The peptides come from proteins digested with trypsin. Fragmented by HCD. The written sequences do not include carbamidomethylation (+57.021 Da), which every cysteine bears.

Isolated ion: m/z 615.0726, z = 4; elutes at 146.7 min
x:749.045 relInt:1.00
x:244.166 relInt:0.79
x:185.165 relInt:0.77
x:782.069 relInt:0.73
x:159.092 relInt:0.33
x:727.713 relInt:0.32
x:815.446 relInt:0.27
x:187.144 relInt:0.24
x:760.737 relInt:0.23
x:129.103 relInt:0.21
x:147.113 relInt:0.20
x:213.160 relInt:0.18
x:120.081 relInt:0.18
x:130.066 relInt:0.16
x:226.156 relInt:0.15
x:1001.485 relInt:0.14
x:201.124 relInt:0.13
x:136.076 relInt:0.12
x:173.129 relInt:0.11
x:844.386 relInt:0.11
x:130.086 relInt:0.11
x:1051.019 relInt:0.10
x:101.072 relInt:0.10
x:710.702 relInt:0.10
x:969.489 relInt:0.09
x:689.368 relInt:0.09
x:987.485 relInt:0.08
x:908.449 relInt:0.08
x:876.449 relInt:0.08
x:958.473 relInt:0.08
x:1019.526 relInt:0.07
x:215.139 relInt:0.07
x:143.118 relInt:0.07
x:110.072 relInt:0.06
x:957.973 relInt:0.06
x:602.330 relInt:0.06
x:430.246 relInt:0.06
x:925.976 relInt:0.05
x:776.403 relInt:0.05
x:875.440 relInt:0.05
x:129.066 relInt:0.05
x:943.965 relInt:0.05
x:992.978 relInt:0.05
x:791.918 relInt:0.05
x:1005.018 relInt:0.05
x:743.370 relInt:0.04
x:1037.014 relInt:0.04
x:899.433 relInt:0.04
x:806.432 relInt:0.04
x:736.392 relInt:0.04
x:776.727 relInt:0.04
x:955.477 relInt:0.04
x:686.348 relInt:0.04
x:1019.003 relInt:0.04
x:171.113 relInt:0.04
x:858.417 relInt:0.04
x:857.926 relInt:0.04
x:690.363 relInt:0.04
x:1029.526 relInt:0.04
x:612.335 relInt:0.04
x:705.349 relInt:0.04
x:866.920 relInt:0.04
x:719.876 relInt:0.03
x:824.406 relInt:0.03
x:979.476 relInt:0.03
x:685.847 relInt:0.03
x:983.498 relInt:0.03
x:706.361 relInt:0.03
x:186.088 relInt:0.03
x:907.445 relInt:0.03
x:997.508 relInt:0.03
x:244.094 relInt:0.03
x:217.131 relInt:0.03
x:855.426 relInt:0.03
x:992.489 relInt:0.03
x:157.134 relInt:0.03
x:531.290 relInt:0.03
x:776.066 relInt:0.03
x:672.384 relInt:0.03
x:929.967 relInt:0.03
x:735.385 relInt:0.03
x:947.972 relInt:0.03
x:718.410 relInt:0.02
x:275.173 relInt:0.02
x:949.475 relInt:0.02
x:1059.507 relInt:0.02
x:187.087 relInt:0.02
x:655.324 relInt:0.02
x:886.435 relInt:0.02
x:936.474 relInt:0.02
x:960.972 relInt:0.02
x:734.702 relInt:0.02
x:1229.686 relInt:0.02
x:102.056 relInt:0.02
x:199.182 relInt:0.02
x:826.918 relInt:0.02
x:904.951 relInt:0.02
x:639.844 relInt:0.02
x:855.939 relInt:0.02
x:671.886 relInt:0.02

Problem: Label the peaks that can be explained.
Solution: y1 (147.113) | y2 (244.166) | y3 (430.246) | y4 (531.290) | y5 (602.330) | y6 (689.368) | y7 (875.440) | y14(2+) (866.920) | y17(3+) (710.702) | y18(3+) (749.045) | y19(3+) (782.069) | b2 (213.160) | b12(2+) (718.410) | b13(2+) (791.918) | y1-H2O (129.103) | y1-NH3 (130.086) | y2-H2O (226.156) | y7-NH3 (858.417) | y8-CH4SO (958.473) | y14-H2O(2+) (857.926) | y15-NH3(2+) (936.474) | b14-NH3(2+) (876.449) | b16-NH3(2+) (955.477) | a2 (185.165) | int TL-CO (187.144) | int TL (215.139) | int DQ (244.094) | immonium Q (101.072) | immonium W (159.092)

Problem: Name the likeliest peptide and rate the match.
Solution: IVDQIRPDRQTLM[+15.9949]WSATWPK
Estimated confidence: 99%